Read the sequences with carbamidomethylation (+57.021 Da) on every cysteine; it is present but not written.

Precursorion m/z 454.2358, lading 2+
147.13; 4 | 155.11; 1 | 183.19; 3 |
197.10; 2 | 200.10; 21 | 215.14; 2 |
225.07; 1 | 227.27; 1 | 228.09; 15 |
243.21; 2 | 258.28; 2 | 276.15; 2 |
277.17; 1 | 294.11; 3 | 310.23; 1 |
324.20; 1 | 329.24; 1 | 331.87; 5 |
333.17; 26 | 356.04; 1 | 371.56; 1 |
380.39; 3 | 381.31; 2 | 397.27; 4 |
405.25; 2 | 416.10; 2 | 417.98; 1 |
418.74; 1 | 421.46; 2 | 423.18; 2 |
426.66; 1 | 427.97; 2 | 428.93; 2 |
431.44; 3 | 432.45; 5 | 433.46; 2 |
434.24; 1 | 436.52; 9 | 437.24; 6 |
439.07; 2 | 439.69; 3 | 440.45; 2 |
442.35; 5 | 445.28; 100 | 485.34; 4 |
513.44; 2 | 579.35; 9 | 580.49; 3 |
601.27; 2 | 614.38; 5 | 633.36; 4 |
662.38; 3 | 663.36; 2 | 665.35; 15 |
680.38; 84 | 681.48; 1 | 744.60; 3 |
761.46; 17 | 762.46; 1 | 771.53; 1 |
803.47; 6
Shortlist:
1) NLTREFQ: 99%
Modifications: none
Elemental formula: C39H62N12O13
Calculated mass: 906.4559 Da
Intensity explained: 66%
Backbone bonds with an ion: 6 of 6
Source protein: Probable 2-ketogluconate reductase (yvcT, O32264)
Residues: 319-325
Species: Bacillus subtilis
Neutral mass: 906.457 Da
Residues whose order the peaks leave open: none
Assignments:
- 147.13: y1
- 200.10: a2
- 228.09: b2
- 294.11: y2
- 397.27: y6++
- 423.18: y3
- 445.28: p-H2O++
- 485.34: b4
- 579.35: y4
- 580.49: y4 M+1
- 614.38: b5
- 662.38: y5-H2O
- 680.38: y5
- 681.48: y5 M+1
- 761.46: b6
- 762.46: b6 M+1

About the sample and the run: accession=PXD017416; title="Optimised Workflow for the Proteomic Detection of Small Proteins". The biological source of the sample is Bacillus subtilis subsp. subtilis str. 168. Conditions of this sample: strain: 168 trp+; material: cells; extract: Lys-C digest; method: LTQ Orbitrap Elite, CID. Acquired with CID fragmentation. MS2 resolution: low (0.5 m/z tolerance).